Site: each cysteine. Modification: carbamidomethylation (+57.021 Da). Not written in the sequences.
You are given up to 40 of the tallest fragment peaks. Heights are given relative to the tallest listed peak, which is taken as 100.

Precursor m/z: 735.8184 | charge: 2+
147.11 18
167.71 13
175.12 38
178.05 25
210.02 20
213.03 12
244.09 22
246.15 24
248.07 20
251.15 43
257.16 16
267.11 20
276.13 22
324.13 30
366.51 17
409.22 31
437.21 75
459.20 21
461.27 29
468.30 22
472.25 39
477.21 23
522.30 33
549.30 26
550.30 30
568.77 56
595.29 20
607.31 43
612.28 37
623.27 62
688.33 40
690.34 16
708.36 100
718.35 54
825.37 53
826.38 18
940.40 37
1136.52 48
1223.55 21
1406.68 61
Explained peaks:
y1 175.12
y2 246.15
y4 472.25
y6 688.33
y7 825.37
y8 940.40
y10 1136.52
y10^2+ 568.77
y11 1223.55
y11^2+ 612.28
b2 248.07
Plausible peptides: {"SCSPVDHSEPEAR": "very high"}
Modifications: only the fixed ones
Chemical formula: C58H91N19O24S
Calculated monoisotopic mass: 1469.6205 Da
Bond coverage: 8 of 12
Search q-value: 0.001
Source protein: Ubiquitin carboxyl-terminal hydrolase 36 (Usp36, B1AQJ2)
Measured neutral mass: 1469.622 Da
Stretches of unproven order: S1-C2, P4-V5, S8-E9, P10-E11

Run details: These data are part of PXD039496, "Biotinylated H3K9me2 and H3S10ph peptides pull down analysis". The biological source of the sample is Mus musculus. The sample: strain: EGFP-SSC cell line; material: spermatogonial stem cell lysate; treatment: H3K9me2 peptide bait; time: 48 h differentiation co-culture; extract: biotin-streptavidin peptide pull-down, on-bead digest. Proteins were digested with trypsin. Spectra from Orbitrap Fusion Lumos. The software merged each recognised isotope cluster into one peak at charge 1.